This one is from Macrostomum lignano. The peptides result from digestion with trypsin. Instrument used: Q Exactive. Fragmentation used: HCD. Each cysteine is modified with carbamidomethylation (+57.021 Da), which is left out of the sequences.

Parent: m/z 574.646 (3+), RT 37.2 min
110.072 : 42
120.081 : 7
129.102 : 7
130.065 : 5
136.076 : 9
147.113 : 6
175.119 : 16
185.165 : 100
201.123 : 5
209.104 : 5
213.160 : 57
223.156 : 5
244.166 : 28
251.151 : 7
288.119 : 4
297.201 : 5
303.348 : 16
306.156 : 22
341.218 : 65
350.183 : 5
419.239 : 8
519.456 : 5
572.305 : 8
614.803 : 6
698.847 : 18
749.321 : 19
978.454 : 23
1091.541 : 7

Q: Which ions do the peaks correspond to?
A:
| m/z | ion |
|---|---|
| 110.072 | imm H |
| 129.102 | y1-H2O+ |
| 136.076 | imm Y |
| 147.113 | y1+ |
| 185.165 | a2+ |
| 209.104 | int(AH) |
| 213.160 | b2+ |
| 223.156 | int(HL-CO) |
| 244.166 | y2+ |
| 251.151 | int(HL) |
| 306.156 | int(PAH) |
| 341.218 | y3+ |
| 419.239 | int(IPAH) |
| 572.305 | y6+ |
| 614.803 | y12++ |
| 698.847 | y14++ |
| 978.454 | y10+ |
| 1091.541 | y11+ |

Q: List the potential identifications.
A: {"LVIPAHLGYGESGSPPK": "firm, 99%"}

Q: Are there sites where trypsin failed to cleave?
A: No.